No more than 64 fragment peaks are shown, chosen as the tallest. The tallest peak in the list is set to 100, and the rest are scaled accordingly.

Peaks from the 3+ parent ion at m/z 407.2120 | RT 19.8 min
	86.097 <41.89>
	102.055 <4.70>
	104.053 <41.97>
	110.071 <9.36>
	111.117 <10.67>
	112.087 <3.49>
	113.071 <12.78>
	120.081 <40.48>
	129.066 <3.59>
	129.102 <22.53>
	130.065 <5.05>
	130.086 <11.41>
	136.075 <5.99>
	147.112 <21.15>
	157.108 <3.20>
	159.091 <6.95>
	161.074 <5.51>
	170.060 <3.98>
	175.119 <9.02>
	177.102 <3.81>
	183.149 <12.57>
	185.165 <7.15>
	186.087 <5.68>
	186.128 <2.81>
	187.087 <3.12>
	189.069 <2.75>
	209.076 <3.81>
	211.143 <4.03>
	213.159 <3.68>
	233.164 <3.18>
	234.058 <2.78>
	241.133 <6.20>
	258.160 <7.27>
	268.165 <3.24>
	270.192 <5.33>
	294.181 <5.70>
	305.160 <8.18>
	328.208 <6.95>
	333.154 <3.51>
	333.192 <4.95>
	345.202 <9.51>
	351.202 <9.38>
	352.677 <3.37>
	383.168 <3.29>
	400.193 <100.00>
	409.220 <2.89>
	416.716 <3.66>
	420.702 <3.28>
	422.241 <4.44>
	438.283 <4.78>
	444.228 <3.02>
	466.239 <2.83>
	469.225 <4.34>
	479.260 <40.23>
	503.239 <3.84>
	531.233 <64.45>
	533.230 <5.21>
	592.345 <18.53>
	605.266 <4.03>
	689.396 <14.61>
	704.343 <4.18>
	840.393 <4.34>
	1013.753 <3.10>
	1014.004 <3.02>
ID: RGADMPLGAGFK (0.99)
Modifications: none
Monoisotopic mass: 1218.6179 Da
Share of listed intensity explained: 72%
Cleavages seen: 8 of 11
Protein's organism: Caulobacter vibrioides
Peak annotations:
	86.097 <41.89> immonium L/I
	102.055 <4.70> ?
	104.053 <41.97> immonium M
	110.071 <9.36> ?
	111.117 <10.67> ?
	112.087 <3.49> immonium R-NH3
	113.071 <12.78> ?
	120.081 <40.48> immonium F
	129.066 <3.59> GA internal
	129.102 <22.53> y1-H2O
	130.065 <5.05> ?
	130.086 <11.41> y1-NH3
	136.075 <5.99> ?
	147.112 <21.15> y1
	157.108 <3.20> ?
	159.091 <6.95> ?
	161.074 <5.51> ?
	170.060 <3.98> ?
	175.119 <9.02> ?
	177.102 <3.81> ?
	183.149 <12.57> PL-CO internal
	185.165 <7.15> ?
	186.087 <5.68> GAG internal
	186.128 <2.81> ?
	187.087 <3.12> ?
	189.069 <2.75> ?
	209.076 <3.81> ?
	211.143 <4.03> PL internal
	213.159 <3.68> ?
	233.164 <3.18> ?
	234.058 <2.78> ?
	241.133 <6.20> ?
	258.160 <7.27> ?
	268.165 <3.24> PLG internal
	270.192 <5.33> ?
	294.181 <5.70> y2
	305.160 <8.18> ?
	328.208 <6.95> ?
	333.154 <3.51> GAGF internal
	333.192 <4.95> y3-H2O
	345.202 <9.51> y7 2+
	351.202 <9.38> y3
	352.677 <3.37> ?
	383.168 <3.29> b4-NH3
	400.193 <100.00> b4
	409.220 <2.89> ?
	416.716 <3.66> ?
	420.702 <3.28> ?
	422.241 <4.44> y4
	438.283 <4.78> ?
	444.228 <3.02> ?
	466.239 <2.83> ?
	469.225 <4.34> ?
	479.260 <40.23> y5
	503.239 <3.84> a5
	531.233 <64.45> b5
	533.230 <5.21> ?
	592.345 <18.53> y6
	605.266 <4.03> ?
	689.396 <14.61> y7
	704.343 <4.18> ?
	840.393 <4.34> ?
	1013.753 <3.10> ?
	1014.004 <3.02> ?

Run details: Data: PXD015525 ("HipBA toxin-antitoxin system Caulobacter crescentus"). Sample origin: Caulobacter vibrioides NA1000. Experimental condition: strain: NA1000; material: cells; genotype: wild type; time: exponential phase; medium: PYE; extract: SCX fraction, IMAC phosphopeptide enrichment. The digestion used trypsin. Recorded with HCD fragmentation (instrument: Q Exactive).